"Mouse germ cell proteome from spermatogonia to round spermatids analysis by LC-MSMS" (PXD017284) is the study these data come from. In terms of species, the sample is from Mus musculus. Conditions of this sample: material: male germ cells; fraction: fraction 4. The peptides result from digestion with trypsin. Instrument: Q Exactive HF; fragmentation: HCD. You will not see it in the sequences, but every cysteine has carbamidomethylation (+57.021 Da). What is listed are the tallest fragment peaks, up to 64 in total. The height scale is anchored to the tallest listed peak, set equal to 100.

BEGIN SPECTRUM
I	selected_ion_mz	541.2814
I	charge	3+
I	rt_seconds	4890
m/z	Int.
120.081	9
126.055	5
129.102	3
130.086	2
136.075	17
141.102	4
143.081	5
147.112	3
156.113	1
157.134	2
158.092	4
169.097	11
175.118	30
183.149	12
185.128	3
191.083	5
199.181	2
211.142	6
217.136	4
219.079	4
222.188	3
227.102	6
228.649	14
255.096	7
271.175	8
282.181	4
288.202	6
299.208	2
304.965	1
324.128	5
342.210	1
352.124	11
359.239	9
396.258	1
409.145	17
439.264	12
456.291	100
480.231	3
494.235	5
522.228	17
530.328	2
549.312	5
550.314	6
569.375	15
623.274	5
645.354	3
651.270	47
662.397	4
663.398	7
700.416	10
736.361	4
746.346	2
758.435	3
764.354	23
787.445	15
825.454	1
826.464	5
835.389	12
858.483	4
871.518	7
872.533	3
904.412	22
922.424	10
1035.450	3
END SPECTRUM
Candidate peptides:
1. [Acetyl]-GDHGLELASMIPALR (near certain)
Molecular formula: C70H116N20O22S | Backbone bonds with an ion: 12 of 14 | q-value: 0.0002 | Protein: Serine/threonine-protein kinase ATR (Atr, Q9JKK8) | Organism: Mus musculus | Precursor neutral mass: 1620.822 Da | Residues whose order the peaks leave open: G1-H3
Assignments: 141.102 (internal PA-CO); 157.134 (internal LA-CO); 158.092 (y1-NH3); 169.097 (internal PA); 175.118 (y1); 183.149 (internal IP-CO); 185.128 (internal LA); 191.083 (internal SM-CO); 211.142 (internal IP); 219.079 (internal SM); 228.649 (y4++); 271.175 (y2-NH3); 282.181 (internal IPA); 288.202 (y2); 324.128 (a3); 342.210 (y3-NH3); 352.124 (b3); 359.239 (y3); 409.145 (b4); 439.264 (y4-NH3); 456.291 (y4); 494.235 (a5); 522.228 (b5); 569.375 (y5); 623.274 (a6); 651.270 (b6); 700.416 (y6); 736.361 (a7); 746.346 (b7-H2O); 764.354 (b7); 787.445 (y7); 835.389 (b8); 858.483 (y8); 904.412 (b9-H2O); 922.424 (b9); 1035.450 (b10-H2O)